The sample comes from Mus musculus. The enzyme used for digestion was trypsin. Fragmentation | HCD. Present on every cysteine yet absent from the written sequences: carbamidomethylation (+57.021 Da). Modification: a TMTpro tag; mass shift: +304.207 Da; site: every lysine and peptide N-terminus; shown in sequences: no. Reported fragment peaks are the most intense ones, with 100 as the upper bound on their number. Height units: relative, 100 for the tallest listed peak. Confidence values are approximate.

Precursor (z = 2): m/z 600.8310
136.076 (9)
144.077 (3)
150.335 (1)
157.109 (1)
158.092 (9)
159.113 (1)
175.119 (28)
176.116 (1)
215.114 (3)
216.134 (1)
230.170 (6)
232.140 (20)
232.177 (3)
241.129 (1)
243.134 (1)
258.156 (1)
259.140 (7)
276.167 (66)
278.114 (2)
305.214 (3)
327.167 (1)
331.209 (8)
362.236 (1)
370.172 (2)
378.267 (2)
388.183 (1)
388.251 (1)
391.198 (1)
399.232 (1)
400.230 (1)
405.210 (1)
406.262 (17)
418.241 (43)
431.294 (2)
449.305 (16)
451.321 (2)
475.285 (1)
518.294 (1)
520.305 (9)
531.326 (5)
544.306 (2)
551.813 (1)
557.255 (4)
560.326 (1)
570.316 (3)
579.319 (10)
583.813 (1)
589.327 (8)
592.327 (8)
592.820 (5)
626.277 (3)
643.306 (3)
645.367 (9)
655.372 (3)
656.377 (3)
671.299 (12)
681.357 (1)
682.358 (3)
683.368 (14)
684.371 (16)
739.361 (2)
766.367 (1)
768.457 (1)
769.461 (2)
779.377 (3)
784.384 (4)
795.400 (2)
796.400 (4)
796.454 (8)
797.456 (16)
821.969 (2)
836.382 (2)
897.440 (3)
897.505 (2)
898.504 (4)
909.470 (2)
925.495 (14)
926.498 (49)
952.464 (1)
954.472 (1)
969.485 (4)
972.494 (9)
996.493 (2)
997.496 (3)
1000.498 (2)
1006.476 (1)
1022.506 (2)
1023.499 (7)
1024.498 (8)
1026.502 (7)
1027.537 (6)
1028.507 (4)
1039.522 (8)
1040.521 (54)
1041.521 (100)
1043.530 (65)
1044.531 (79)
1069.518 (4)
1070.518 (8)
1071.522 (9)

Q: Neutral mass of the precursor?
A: Take the m/z, subtract 1.00728, multiply what remains by 2, and you get 1199.647 Da.

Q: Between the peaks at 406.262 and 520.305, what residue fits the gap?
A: The observed gap, 114.043, agrees with the residue mass of asparagine (N), 114.043.

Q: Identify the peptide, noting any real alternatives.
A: TNYLETR - 99%

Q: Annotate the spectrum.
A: 136.076: imm(Y), 157.109: y(1)-H2O, 158.092: y(1)-NH3, 175.119: y(1), 258.156: y(2)-H2O, 259.140: y(2)-NH3, 276.167: y(2), 305.214: intact tag, 378.267: a(1), 388.183: y(3)-NH3, 391.198: int(NYL), 405.210: y(3), 406.262: b(1), 518.294: y(4), 520.305: b(2), 655.372: a(3), 681.357: y(5), 683.368: b(3), 768.457: a(4), 795.400: y(6), 796.454: b(4), 897.505: a(5), 925.495: b(5)

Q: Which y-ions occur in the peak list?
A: y1, y2, y3, y4, y5 and y6.

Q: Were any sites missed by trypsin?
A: Zero.

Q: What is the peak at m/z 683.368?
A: m/z 683.368 is assigned as b(3), that is, the first 3 residues (TNY), charge 1+.